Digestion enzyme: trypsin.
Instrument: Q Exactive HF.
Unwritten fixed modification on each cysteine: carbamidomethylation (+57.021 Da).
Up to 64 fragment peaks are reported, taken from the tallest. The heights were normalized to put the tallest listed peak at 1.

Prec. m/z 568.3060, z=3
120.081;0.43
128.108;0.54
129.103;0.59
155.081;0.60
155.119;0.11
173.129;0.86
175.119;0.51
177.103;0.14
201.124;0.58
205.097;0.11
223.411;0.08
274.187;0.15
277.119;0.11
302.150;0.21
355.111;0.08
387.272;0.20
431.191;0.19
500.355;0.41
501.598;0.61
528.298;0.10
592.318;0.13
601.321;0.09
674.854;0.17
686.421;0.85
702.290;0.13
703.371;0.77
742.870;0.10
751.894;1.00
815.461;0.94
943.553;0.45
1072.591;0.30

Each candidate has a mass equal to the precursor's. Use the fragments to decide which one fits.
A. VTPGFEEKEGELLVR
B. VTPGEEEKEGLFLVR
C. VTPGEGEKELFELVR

Select A (VTPGFEEKEGELLVR). Number of matched b and y ions: 13 for A, 7 for B and 7 for C.

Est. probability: 99%
Annotation: 120.081 (imm(F)), 155.081 (int(PG)), 173.129 (a2), 175.119 (y1), 177.103 (int(GF-CO)), 201.124 (b2), 205.097 (int(GF)), 274.187 (y2), 277.119 (int(FE)), 302.150 (int(PGF)), 387.272 (y3), 431.191 (int(PGFE)), 500.355 (y4), 501.598 (y13+++), 528.298 (y9-NH3++), 592.318 (y10-H2O++), 601.321 (y10++), 674.854 (y11++), 686.421 (y6), 703.371 (y12++), 751.894 (y13++), 815.461 (y7), 943.553 (y8), 1072.591 (y9)